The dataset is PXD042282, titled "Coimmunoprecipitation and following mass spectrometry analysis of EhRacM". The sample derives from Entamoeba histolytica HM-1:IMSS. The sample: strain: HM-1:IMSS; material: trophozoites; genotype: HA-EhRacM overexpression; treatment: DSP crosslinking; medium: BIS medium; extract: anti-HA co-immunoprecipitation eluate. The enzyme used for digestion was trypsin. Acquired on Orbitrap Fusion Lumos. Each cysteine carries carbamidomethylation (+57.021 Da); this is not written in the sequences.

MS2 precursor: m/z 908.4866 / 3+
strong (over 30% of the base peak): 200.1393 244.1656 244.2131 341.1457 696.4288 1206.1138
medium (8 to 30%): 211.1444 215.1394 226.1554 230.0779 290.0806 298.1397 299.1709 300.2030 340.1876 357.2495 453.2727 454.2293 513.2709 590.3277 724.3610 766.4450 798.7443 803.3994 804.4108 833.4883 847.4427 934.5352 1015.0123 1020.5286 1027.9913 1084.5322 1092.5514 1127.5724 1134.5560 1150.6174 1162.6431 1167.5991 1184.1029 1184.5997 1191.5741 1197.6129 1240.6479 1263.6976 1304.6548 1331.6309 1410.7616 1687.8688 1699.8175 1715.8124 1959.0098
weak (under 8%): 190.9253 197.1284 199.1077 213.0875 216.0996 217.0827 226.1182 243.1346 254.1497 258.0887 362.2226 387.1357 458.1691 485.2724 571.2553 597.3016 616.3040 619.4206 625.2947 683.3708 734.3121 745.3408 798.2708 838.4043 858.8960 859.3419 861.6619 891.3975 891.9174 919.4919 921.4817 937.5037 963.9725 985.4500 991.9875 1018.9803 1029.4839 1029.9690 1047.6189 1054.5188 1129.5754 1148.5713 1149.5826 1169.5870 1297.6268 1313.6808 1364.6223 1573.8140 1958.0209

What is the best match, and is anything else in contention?
IAKPGADIGNVNYFTDLTHPIEIPK (confidence 0.99)

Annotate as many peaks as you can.
y2 244.1656, y3 357.2495, y6 696.4288, y7 833.4883, y8 934.5352, y9 1047.6189, y10 1162.6431, y11 1263.6976, y12 1410.7616, y13 1573.8140, y14 1687.8688, y22++ 1206.1138, y22+++ 804.4108, b8 766.4450, b10 937.5037, b12 1150.6174, b13 1313.6808, b22++ 1184.1029, b23++ 1240.6479, y2-H2O 226.1554, y22-NH3++ 1197.6129, b4-NH3++ 197.1284, b10-H2O 919.4919, b20-NH3++ 1054.5188, int(PGA) 226.1182, int(PIE) 340.1876, int(PGAD) 341.1457, int(PIEI) 453.2727, int(PGADI) 454.2293